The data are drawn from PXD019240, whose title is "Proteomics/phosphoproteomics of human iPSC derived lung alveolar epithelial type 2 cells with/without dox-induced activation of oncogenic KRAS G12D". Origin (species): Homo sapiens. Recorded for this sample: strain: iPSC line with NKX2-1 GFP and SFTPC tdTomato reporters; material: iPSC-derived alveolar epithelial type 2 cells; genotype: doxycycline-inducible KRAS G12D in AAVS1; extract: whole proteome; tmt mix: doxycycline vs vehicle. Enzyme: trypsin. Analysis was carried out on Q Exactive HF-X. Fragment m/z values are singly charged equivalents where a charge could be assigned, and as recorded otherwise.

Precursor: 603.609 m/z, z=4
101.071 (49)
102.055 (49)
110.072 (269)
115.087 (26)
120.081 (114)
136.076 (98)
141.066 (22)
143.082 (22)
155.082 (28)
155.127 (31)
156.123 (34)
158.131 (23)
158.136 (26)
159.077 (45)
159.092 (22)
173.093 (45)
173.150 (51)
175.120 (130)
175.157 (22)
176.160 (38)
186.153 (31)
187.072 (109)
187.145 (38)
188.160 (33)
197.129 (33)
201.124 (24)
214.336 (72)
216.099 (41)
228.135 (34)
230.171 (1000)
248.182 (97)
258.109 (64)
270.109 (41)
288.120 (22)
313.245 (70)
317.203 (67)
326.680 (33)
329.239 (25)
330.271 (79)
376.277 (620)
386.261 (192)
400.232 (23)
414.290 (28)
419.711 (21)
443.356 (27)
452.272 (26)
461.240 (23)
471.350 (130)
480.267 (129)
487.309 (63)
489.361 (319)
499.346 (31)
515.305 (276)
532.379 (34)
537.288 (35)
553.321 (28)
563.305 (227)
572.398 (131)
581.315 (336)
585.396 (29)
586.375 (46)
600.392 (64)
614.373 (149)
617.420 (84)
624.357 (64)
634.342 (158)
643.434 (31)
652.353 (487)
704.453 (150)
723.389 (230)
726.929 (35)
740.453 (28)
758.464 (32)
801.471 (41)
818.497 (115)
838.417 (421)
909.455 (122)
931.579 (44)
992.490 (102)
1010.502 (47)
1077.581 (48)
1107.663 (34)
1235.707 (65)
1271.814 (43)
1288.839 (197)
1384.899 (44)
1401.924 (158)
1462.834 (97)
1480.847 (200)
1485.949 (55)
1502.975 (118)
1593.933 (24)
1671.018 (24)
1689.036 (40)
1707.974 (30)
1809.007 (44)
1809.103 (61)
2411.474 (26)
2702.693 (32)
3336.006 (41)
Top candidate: (tmt)-SYTAADATLK(tmt)INSQIK(tmt), very high, 99%
Chemical formula: C99[13C]12H186N23[15N]3O32; Source protein: Ubiquitin-like modifier-activating enzyme 6 (UBA6, A0AVT1); Protein positions: 522-537; Species: Homo sapiens; Observed mass: 2410.407 Da; Order not fixed by the main ion series: none
Peak identities: {"101.071": "imm(Q)", "115.087": "internal AA-CO", "136.076": "imm(Y)", "143.082": "internal AA", "155.082": "internal TA-H2O", "159.077": "internal AD-CO", "173.093": "internal TA", "187.072": "internal AD", "216.099": "internal SQ", "228.135": "internal IN", "230.171": "intact tag", "258.109": "internal AAD", "270.109": "internal DAT-H2O", "288.120": "internal DAT", "317.203": "b1", "376.277": "y1", "452.272": "a2", "471.350": "y2-H2O", "480.267": "b2", "489.361": "y2", "553.321": "a3", "563.305": "b3-H2O", "572.398": "internal TLK(tmt)", "581.315": "b3", "585.396": "internal K(tmt)IN", "600.392": "y3-NH3", "617.420": "y3", "624.357": "a4", "634.342": "b4-H2O", "643.434": "internal ATLK(tmt)", "652.353": "b4", "704.453": "y4", "723.389": "b5", "801.471": "y5-NH3", "818.497": "y5", "838.417": "b6", "909.455": "b7", "931.579": "y6", "992.490": "b8-H2O", "1010.502": "b8", "1271.814": "y7-NH3", "1288.839": "y7", "1384.899": "y8-NH3", "1401.924": "y8", "1462.834": "b10-H2O", "1480.847": "b10", "1485.949": "y9-NH3", "1502.975": "y9", "1593.933": "b11", "1671.018": "y11-H2O", "1689.036": "y11", "1707.974": "b12"}